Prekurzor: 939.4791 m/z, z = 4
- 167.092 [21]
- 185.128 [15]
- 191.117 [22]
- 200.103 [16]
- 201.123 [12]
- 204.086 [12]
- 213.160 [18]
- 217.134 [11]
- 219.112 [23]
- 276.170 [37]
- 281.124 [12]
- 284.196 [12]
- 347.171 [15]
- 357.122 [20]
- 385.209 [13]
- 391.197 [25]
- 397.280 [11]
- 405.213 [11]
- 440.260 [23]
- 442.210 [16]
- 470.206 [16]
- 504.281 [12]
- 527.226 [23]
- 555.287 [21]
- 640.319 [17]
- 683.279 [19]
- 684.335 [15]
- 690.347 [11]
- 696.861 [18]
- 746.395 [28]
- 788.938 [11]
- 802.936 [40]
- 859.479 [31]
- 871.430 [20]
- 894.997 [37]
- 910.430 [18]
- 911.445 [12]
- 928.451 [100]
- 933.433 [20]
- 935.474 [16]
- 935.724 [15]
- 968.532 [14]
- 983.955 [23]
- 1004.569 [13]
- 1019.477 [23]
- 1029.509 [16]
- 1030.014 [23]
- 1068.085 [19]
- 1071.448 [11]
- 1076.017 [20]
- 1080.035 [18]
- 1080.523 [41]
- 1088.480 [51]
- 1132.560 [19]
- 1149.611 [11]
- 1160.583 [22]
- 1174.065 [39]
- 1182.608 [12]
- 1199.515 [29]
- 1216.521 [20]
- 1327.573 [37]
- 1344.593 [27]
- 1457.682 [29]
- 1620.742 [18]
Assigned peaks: 440.260 -> y3 +H[Carbamidomethyl]VK | 555.287 -> y4 +D | 684.335 -> y5 +E | 928.451 -> y7 +PF | 1088.480 -> y8 +C[Carbamidomethyl] | 1344.593 -> y10 +QQ | 1457.682 -> y11 +L | 1620.742 -> y12 +Y | 910.430 -> y14(2+) +AQ | 983.955 -> y15(2+) +F | 1019.477 -> y16(2+) +A | 1076.017 -> y17(2+) +I | 1132.560 -> y18(2+) +L | 1160.583 -> y29(3+) | 276.170 -> b2 +FK | 391.197 -> b3 +D | 504.281 -> b4 +L | 690.347 -> b6 +GE | 933.433 -> b8 +EN | 640.319 -> b11(2+) +FKA | 696.861 -> b12(2+) +L | 746.395 -> b13(2+) +V | 802.936 -> b14(2+) +L | 859.479 -> b15(2+) +I | 894.997 -> b16(2+) +A | 968.532 -> b17(2+) +F | 1068.085 -> b19(2+) +AQ | 1149.611 -> b20(2+) +Y | 1071.448 -> y8-NH3 | 1199.515 -> y9-NH3 | 1327.573 -> y10-NH3 | 185.128 -> AL internal | 191.117 -> AF-CO internal | 200.103 -> AQ internal | 213.160 -> LV internal | 219.112 -> AF internal | 284.196 -> ALV internal | 347.171 -> FAQ internal | 397.280 -> ALVL internal | 405.213 -> QYL internal | 683.279 -> PFEDH[Carbamidomethyl] internal
Suggested sequence: FKDLGEENFKALVLIAFAQYLQQC[Carbamidomethyl]PFEDH[Carbamidomethyl]VK
Confidence in the match: 65%
Not ruled out: FKDLGEENFKALVLIAFAQYLQQC[Carbamidomethyl]PFEDHVK[Carbamidomethyl] 10%

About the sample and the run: Sample conditions: material: plasma. Protease for the digest: trypsin. These are HCD spectra.